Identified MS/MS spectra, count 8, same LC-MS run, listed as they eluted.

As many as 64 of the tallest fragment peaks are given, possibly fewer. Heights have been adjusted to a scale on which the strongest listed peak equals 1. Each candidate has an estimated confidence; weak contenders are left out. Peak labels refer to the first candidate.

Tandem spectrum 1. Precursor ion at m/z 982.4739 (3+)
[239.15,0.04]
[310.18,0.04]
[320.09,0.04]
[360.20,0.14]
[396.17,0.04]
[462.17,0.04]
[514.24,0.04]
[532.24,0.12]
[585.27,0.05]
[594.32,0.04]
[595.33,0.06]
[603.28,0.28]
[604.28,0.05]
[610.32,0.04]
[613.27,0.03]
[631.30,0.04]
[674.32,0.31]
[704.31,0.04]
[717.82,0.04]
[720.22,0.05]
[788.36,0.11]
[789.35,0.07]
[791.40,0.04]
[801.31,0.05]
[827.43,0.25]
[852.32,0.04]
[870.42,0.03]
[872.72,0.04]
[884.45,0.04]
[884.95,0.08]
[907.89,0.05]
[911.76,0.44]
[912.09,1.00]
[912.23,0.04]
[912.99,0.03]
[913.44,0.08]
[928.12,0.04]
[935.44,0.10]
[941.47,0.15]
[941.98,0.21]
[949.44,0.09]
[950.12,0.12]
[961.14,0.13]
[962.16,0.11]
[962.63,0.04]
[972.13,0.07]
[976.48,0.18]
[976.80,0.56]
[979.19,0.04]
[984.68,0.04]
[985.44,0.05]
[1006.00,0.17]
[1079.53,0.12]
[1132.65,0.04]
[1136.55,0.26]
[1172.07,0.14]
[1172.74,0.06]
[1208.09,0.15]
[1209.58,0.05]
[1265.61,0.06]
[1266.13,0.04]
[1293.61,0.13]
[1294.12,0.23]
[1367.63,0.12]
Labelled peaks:
310.18,y2 +YK
594.32,y5 +GQV
1132.65,y10
827.43,y15++
884.45,y16++ +N
941.47,y18++ +GG
1006.00,y19++ +E
1079.53,y20++ +F
1136.55,y21++ +N
1172.07,y22++ +A
911.76,y26+++
603.28,b6
674.32,b7 +A
788.36,b8 +N
935.44,b9 +F
585.27,b6-H2O
976.48,precursor-H2O+++
976.80,precursor-NH3+++
912.09,y26+++ isotope
941.98,y18++ isotope
What it could be:
1. VIMGDSANFEGGNPETGHPINTLGQVYK - fairly high, 90%
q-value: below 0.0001

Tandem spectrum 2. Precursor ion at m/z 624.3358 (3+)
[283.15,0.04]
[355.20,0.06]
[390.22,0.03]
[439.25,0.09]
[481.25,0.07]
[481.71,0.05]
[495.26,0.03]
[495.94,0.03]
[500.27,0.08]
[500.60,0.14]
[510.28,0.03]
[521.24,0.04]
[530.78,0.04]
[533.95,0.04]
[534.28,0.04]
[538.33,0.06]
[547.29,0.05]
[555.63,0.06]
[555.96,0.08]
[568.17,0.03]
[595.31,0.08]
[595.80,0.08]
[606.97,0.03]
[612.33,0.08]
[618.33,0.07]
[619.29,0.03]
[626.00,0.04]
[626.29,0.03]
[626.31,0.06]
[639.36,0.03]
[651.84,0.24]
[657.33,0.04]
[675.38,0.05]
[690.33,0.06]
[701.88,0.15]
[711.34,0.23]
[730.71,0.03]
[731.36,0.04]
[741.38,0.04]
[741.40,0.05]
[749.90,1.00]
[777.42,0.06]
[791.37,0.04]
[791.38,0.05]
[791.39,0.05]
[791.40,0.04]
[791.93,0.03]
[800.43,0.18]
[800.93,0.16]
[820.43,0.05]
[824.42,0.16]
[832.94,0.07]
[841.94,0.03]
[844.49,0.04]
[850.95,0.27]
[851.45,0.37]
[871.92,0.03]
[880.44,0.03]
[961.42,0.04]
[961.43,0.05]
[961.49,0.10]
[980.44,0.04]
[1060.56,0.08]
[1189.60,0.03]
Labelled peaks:
510.28,y4
711.34,y6 +SN
824.42,y7 +I
961.49,y8 +H
481.25,y8++
1060.56,y9 +V
530.78,y9++
1189.60,y10 +E
595.31,y10++
651.84,y11++ +I
749.90,y13++ +PV
800.43,y14++ +T
533.95,y14+++
850.95,y15++ +T
741.40,y13-NH3++
791.93,y14-NH3++
841.94,y15-H2O++
355.20,b4-H2O
618.33,precursor-H2O+++
439.25,PVIE internal
675.38,PVIEVH internal
534.28,y14+++ isotope
851.45,y15++ isotope
What it could be:
1. AVTTPVIEVHISNTYAR - high, 99%
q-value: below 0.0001

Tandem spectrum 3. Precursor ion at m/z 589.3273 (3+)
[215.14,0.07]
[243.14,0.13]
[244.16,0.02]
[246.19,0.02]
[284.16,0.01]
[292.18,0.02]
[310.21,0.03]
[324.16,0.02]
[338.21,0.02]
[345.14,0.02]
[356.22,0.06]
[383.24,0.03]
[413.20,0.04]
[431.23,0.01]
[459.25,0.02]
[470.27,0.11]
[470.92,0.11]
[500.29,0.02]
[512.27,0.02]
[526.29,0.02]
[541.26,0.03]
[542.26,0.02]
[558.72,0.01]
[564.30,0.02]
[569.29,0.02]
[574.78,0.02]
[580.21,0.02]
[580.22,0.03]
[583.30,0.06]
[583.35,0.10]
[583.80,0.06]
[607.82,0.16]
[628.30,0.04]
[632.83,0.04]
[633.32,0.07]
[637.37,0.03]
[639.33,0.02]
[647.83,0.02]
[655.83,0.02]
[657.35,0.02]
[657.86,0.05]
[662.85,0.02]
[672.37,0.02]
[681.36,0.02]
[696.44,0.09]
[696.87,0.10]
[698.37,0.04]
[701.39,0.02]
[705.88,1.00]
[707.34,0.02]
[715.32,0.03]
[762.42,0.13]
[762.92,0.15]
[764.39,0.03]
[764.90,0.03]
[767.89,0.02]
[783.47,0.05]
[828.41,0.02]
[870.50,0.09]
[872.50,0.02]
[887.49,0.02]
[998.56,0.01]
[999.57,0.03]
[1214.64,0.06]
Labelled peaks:
383.24,y3 +HVK
470.27,y4 +S
583.35,y5 +L
292.18,y5++
696.44,y6 +L
783.47,y7 +S
870.50,y8 +S
998.56,y9 +Q
564.30,y10++ +E
1214.64,y11 +S
607.82,y11++
657.35,y12++ +V
705.88,y13++ +P
470.92,y13+++
762.42,y14++ +I
243.14,b2 +EL
356.22,b3 +I
696.87,y13-H2O++
338.21,b3-H2O
284.16,PVS internal
310.21,IPV internal
345.14,SEQ internal
413.20,PVSE internal
541.26,PVSEQ internal
762.92,y14++ isotope
What it could be:
1. ELIPVSEQSSLLSHVK - high, 99%
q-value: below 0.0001

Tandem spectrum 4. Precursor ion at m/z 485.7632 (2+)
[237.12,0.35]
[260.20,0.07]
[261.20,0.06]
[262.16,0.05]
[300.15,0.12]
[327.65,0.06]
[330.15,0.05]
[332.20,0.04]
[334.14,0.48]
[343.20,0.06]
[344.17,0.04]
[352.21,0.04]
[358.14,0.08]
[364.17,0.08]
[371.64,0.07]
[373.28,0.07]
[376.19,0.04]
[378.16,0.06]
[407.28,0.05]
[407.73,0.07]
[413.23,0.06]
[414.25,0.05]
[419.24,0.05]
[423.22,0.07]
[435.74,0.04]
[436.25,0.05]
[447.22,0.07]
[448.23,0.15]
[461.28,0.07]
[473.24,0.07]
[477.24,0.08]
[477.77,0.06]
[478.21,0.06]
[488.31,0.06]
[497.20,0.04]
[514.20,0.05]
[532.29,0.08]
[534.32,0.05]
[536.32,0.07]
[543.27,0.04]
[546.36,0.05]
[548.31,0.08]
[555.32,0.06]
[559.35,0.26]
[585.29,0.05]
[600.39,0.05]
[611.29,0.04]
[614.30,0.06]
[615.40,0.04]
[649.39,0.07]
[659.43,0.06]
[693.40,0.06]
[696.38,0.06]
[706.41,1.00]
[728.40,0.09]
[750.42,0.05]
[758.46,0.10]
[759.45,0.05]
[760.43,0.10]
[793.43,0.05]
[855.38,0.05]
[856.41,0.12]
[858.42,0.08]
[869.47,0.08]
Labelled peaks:
260.20,y2 +LK
373.28,y3 +I
488.31,y4 +D
559.35,y5 +A
706.41,y6 +F
869.47,y7 +Y
237.12,a2
300.15,ADI internal
334.14,FAD internal
447.22,FADI internal
497.20,YFAD internal
What it could be:
1. TYFADILK - high, 99%
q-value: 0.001

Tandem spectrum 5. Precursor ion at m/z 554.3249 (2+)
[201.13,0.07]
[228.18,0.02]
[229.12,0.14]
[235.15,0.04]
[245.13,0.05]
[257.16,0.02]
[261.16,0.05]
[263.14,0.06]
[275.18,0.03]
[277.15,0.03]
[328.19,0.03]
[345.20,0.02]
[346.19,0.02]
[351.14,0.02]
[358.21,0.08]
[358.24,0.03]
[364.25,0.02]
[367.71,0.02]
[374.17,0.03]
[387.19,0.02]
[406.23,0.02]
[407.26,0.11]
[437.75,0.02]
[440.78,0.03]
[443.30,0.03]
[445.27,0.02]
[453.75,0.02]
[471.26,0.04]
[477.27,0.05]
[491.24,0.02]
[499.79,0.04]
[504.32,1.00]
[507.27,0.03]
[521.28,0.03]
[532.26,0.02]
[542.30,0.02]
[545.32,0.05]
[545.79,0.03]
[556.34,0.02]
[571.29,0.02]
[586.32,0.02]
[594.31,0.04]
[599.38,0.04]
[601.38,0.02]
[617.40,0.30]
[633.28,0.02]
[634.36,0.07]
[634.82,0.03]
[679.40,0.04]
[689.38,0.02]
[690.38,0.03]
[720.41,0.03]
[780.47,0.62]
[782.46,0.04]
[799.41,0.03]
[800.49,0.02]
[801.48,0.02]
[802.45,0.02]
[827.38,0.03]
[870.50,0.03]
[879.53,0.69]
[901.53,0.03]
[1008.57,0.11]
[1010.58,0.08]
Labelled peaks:
407.26,y3 +FLK
504.32,y4 +P
617.40,y5 +L
780.47,y6 +Y
879.53,y7 +V
1008.57,y8 +E
229.12,b2 +VE
328.19,b3 +V
491.24,b4 +Y
586.32,b5-H2O
201.13,a2
545.32,precursor-H2O++
261.16,FL internal
263.14,VY internal
358.21,LPF internal
What it could be:
1. VEVYLPFLK - high, 99%
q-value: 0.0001

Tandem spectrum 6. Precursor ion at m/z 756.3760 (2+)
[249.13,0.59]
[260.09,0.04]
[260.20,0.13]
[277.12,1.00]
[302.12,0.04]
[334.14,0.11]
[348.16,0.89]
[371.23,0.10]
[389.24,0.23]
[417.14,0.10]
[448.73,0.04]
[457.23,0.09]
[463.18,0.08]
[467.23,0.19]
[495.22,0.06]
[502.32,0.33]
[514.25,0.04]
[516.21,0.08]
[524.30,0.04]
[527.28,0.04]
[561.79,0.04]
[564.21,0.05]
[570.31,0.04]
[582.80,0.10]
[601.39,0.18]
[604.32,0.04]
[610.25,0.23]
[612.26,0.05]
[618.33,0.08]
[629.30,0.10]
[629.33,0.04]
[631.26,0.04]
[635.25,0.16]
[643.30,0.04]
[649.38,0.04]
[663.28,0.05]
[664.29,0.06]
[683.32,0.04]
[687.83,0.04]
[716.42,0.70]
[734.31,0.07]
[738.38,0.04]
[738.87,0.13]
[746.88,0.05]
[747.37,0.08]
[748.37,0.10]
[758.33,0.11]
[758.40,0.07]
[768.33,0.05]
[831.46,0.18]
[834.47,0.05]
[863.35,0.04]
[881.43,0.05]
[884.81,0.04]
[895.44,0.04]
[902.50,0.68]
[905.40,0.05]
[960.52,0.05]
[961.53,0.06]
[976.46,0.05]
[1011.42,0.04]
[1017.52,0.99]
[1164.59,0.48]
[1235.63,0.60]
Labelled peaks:
260.20,y2 +IK
389.24,y3 +E
502.32,y4 +L
601.39,y5 +V
716.42,y6 +D
902.50,y7 +W
1017.52,y8 +D
1164.59,y9 +F
582.80,y9++
1235.63,y10 +A
618.33,y10++
277.12,b2 +FE
348.16,b3 +A
495.22,b4 +F
610.25,b5 +D
371.23,y3-H2O
249.13,a2
467.23,a4
747.37,precursor-H2O++
334.14,AFD internal
417.14,DWD internal
457.23,DVLE internal
463.18,EAFD internal
516.21,DWDV internal
564.21,FDWD internal
What it could be:
1. FEAFDWDVLEIK - fairly high, 85%
2. FEAFDWDVIEIK - very low, 15%
Mass alone cannot separate the I and L versions.

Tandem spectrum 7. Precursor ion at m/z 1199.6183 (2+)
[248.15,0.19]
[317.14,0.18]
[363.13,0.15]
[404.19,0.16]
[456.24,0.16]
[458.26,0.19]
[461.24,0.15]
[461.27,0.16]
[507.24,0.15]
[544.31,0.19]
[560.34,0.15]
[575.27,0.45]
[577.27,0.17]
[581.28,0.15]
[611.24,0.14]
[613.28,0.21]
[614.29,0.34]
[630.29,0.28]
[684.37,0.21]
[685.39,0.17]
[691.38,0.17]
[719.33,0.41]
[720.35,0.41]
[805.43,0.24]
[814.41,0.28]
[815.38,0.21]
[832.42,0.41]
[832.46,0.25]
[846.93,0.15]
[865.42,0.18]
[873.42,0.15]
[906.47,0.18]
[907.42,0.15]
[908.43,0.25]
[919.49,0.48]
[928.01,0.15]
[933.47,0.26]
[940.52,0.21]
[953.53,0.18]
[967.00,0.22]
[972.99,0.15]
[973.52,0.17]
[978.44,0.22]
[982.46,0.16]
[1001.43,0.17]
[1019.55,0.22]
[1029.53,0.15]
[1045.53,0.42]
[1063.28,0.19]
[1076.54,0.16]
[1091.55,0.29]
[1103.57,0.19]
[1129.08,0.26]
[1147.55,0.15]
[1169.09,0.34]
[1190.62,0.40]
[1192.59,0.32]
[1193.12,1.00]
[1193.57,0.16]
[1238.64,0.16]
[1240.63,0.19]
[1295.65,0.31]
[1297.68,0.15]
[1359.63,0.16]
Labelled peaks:
461.27,y4
560.34,y5 +V
919.49,y8 +PDF
1238.64,y11 +GYV
1295.65,y12 +G
363.13,b3 +M[+15.9949]NT
577.27,b5 +IT
719.33,b7 +AA
832.42,b8 +I
933.47,b9 +T
1103.57,b11 +AV
630.29,b6-H2O
814.41,b8-H2O
815.38,b8-NH3
1190.62,precursor-H2O++
What it could be:
1. M[+15.9949]NTITAAITAVGGYVPDFVLSNK - fairly high, 90%
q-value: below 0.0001

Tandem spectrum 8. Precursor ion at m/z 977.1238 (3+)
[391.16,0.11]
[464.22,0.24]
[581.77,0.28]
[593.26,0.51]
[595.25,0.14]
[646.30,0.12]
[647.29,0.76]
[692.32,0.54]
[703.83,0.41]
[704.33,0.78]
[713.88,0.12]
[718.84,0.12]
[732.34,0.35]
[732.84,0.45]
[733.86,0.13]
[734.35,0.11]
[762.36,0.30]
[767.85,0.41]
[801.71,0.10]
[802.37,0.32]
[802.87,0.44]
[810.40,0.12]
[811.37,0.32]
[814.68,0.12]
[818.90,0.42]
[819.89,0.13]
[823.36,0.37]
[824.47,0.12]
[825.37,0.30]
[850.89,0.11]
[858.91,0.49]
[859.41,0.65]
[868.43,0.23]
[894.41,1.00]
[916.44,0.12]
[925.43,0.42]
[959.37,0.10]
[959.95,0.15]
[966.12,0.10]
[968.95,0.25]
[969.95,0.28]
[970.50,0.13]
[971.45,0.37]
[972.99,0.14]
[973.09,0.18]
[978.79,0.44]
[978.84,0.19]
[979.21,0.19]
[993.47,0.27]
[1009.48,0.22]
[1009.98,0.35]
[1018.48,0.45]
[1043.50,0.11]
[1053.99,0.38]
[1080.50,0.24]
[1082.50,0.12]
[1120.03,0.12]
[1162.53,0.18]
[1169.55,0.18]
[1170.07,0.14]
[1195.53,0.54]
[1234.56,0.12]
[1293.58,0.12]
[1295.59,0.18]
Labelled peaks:
464.22,y4
593.26,y5 +E
692.32,y6 +V
823.36,y7 +M
894.41,y8 +A
993.47,y9 +V
1080.50,y10 +S
1195.53,y11 +D
762.36,y15++
818.90,y16++ +I
1162.53,b10
581.77,b10++
1293.58,b11 +M
647.29,b11++
703.83,b12++ +I
732.34,b13++ +G
767.85,b14++ +A
811.37,b15++ +S
925.43,b17++ +LD
968.95,b18++ +S
1018.48,b19++ +V
1053.99,b20++ +A
646.30,y12-NH3++
802.37,b15-H2O++
858.91,b16-H2O++
859.41,b16-NH3++
1009.48,b19-H2O++
971.45,precursor-NH3+++
732.84,b13++ isotope
802.87,b15-H2O++ isotope
1009.98,b19-H2O++ isotope
What it could be:
1. TELEKSDIDMMIGASLDSVAMVEGEMK - high, 99%
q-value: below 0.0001

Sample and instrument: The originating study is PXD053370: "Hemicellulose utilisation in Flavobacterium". Taxon: Flavobacterium sp. F52. The protein sample was treated with trypsin for digestion. Tandem mass spectra were obtained on Orbitrap Fusion.